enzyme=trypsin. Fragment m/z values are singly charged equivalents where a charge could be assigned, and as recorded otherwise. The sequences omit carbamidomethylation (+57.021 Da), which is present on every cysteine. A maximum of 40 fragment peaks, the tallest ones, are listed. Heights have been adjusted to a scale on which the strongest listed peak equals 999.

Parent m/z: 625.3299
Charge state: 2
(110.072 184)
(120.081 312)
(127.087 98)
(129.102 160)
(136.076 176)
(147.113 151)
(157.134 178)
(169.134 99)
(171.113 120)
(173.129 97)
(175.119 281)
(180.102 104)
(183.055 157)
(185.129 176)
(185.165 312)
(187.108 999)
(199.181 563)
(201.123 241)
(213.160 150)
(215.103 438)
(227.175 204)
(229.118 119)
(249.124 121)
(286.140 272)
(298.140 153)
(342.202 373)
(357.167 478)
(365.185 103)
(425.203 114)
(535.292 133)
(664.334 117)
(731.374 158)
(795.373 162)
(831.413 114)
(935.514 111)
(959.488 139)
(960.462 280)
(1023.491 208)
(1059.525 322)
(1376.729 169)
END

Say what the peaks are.
ion	m/z
y1 +K	147.11
y3 +M[Oxidation]A	365.19
y5 +GL	535.29
y6 +E	664.33
y7 +M	795.37
y9 +DI	1023.49
b2 +LL	227.18
b3 +D	342.20
y1-H2O	129.10
y2-NH3	201.12
y7-CH4SO	731.37
y9-CH4SO	959.49
a2	199.18

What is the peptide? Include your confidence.
1. LLDIMEGLM[Oxidation]AK (99%)

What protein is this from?
Adenylate kinase isoenzyme 6 homolog (LOC118272098, A0A9R0D8H6, Spodoptera frugiperda), residues 66 to 76 (shared; other genes: 1).

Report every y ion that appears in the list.
y1, y3, y5, y6, y7 and y9.